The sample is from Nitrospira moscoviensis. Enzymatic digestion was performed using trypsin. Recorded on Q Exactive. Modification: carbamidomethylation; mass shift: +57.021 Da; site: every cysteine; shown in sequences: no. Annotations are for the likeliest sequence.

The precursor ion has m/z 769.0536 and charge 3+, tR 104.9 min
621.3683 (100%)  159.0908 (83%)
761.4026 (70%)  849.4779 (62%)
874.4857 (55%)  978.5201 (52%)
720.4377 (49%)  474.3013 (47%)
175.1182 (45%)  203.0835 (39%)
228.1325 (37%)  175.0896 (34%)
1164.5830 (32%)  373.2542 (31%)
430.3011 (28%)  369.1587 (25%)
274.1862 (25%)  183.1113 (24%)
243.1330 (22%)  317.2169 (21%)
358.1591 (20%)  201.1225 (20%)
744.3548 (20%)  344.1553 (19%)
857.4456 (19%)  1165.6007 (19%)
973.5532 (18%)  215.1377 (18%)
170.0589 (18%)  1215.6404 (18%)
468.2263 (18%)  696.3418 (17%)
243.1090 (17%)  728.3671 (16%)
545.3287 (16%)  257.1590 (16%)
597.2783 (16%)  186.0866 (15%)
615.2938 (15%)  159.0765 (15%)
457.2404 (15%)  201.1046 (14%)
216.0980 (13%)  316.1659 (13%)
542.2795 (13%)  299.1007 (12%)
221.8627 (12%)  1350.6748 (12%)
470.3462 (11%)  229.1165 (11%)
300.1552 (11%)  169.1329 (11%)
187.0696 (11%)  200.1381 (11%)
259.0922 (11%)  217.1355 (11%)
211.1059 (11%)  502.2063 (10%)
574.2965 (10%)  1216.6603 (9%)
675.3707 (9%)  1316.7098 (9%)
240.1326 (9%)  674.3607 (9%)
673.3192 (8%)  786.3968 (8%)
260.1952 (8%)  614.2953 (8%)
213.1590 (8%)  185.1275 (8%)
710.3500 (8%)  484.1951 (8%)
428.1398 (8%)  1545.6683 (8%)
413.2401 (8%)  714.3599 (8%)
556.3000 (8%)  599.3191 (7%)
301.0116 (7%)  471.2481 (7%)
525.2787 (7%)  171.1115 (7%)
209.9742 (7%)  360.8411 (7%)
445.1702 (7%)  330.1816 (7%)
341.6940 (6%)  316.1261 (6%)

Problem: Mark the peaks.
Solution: 175.1182 = y1; 274.1862 = y2; 373.2542 = y3; 474.3013 = y4; 621.3683 = y5; 720.4377 = y6; 849.4779 = y7; 978.5201 = y8; 1350.6748 = y11; 228.1325 = b2; 614.2953 = b6; 257.1590 = y2-NH3; 211.1059 = b2-NH3; 696.3418 = b7-NH3; 200.1381 = a2; 300.1552 = int(LEG); 358.1591 = int(EEV); 445.1702 = int(EWE); 599.3191 = int(PMGTVL); 159.0908 = imm(W)

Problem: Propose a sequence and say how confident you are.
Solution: LNPMGTVLEGEWEEVFTVVR
Conf.: very strong

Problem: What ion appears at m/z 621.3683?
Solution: m/z 621.3683: y5, the last 5 residues (FTVVR), charge 1+.

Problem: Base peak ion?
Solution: m/z 621.3683 corresponds to y5, i.e. the last 5 residues (FTVVR), charge 1+.

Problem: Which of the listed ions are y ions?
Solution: y1, y2, y3, y4, y5, y6, y7, y8 and y11.

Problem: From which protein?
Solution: Thiamine-binding protein domain-containing protein (NITMOv2_1746, A0A0K2GB19), residues 37 to 56.